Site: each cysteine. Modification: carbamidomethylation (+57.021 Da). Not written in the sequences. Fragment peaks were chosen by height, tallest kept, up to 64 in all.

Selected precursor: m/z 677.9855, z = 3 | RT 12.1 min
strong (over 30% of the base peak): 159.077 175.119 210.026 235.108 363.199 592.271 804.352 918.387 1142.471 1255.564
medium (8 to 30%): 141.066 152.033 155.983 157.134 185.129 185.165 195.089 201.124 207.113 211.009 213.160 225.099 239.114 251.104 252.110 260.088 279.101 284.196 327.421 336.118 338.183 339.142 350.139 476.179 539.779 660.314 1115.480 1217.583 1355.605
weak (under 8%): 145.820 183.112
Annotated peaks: 175.119 -> y_1 | 363.199 -> y_3 | 592.271 -> y_5 | 804.352 -> y_7 | 918.387 -> y_8 | 1142.471 -> y_10 | 1255.564 -> y_11 | 159.077 -> b_2 | 141.066 -> b_2-H2O | 476.179 -> b_5-H2O | 157.134 -> internal AI-CO | 183.112 -> internal IS-H2O | 185.129 -> internal AI | 185.165 -> internal IV-CO | 201.124 -> internal IS | 207.113 -> internal YA-CO | 213.160 -> internal IV | 225.099 -> internal SH | 235.108 -> internal YA | 252.110 -> internal HN | 260.088 -> internal SGD | 284.196 -> internal AIV | 336.118 -> internal GDY | 338.183 -> internal ISH | 339.142 -> internal SHN
Putative peptide: ASGDYAIVISHNPDNDTSR, probable
Modifications: none
Mass error: +2.6 ppm
Matched intensity: 75%
Backbone bonds with an ion: 8 of 18
Neutral mass: 2030.935 Da

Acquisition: The sample comes from Glycine max. The study looks for proteins that associate with soybean isoflavone synthase 2 (GmIFS2) in stems infected with Sclerotinia sclerotiorum, to characterise the isoflavonoid metabolon linked to glyceollin biosynthesis. GmIFS2-YFP transgenic plants were pulled down with anti-GFP beads and compared with wild-type extracts spiked with recombinant YFP, with three biological replicates per group. Conditions of this sample: strain: Williams 82; material: stem; genotype: GmIFS2-YFP transgenic; treatment: Sclerotinia sclerotiorum infection; extract: anti-GFP co-immunoprecipitation. The protease used was trypsin. Spectra from Q Exactive.